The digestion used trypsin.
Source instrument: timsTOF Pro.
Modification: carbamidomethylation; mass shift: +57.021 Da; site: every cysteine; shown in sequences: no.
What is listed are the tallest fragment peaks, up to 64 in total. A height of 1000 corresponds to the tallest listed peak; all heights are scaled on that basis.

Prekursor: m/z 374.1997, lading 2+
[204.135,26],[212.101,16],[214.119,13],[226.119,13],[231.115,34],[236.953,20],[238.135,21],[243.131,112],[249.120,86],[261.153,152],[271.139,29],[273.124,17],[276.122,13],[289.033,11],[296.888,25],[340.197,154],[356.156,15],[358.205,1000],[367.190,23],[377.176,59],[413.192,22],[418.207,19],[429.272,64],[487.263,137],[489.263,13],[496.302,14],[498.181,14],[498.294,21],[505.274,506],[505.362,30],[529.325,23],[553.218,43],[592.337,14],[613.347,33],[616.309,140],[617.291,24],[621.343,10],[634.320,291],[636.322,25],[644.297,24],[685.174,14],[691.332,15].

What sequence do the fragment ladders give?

Precursor m/z 374.1997 at 2+ works out to 746.385 Da neutral mass.

y ions read from the C-terminal end; the starting point is water plus a proton (19.018):
y2 204.135: +185.117 = a gap, perhaps G + K
y3 261.153: +57.018 = G
y4 358.205: +97.052 = P
y5 505.274: +147.069 = F
y6 634.320: +129.046 = E
The gap from the last y ion to the whole peptide (MH+) is 113.07, which corresponds to L/I

b series, reading in from the N-terminus, initial value a proton (1.007):
b2 243.131: +242.124 = a gap, perhaps E + L/I, or K + N
b4 487.263: +244.132 = a gap, perhaps F + P, or L/I + M
From the last b ion to the whole peptide (MH+, less water): 242.12 = a gap, perhaps E + L/I, or K + N, or N + Q

These singly charged ions give only part of the sequence: LEFPG<185.117>. L stands for leucine or isoleucine, which have the same mass.

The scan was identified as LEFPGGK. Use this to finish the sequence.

- GK: calculated 185.116, observed 185.117
The peptide's calculated mass is 746.396 Da.

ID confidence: 90%
Matched peaks: 204.135 (y2), 212.101 (int(PGG)), 243.131 (b2), 261.153 (y3), 340.197 (y4-H2O), 358.205 (y4), 487.263 (b4), 505.274 (y5), 616.309 (y6-H2O), 617.291 (y6-NH3), 634.320 (y6)